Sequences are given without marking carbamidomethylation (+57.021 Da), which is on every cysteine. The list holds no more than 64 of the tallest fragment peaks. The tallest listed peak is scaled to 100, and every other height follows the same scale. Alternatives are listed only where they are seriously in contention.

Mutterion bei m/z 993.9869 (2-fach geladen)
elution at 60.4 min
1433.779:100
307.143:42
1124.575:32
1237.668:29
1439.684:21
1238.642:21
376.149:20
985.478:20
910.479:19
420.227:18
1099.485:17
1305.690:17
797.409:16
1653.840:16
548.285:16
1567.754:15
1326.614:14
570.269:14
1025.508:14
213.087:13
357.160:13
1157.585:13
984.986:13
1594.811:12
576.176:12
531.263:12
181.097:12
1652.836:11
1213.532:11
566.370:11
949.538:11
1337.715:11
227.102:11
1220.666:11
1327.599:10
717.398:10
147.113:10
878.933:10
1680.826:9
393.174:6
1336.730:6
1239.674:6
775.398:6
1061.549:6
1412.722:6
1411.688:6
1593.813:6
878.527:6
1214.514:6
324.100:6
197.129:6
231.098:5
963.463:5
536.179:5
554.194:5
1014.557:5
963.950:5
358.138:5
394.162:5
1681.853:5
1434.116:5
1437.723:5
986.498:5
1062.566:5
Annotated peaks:
147.113,y1 +K
307.143,y2 +C
420.227,y3 +L
548.285,y4 +Q
1025.508,y8
1124.575,y9 +V
1237.668,y10 +I
1336.730,y11 +V
1433.779,y12 +P
717.398,y12^2+
1593.813,y13 +C
797.409,y13^2+
878.933,y14^2+ +Y
231.098,b2 +ET
394.162,b3 +Y
554.194,b4 +C
1099.485,b9
1213.532,b10 +N
1326.614,b11 +L
1439.684,b12 +I
1567.754,b13 +Q
1680.826,b14 +L
531.263,y4-NH3
213.087,b2-H2O
376.149,b3-H2O
536.179,b4-H2O
1411.688,a12
1652.836,a14
984.986,precursor-H2O^2+
985.478,precursor-NH3^2+
197.129,internal PV
324.100,internal YC
357.160,internal CPV
1653.840,a14 isotope
Interpretation: ETYCPVIVDNLIQLCK plus a sodium ion in place of a proton (+21.982 Da), site not determined
ID confidence: 90%
Taxon: Homo sapiens
Observed mass: 1985.959 Da

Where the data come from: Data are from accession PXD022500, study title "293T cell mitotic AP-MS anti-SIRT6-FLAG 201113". Origin (species): Homo sapiens. Proteolysis: trypsin. Instrument = Q Exactive HF; fragmentation = HCD.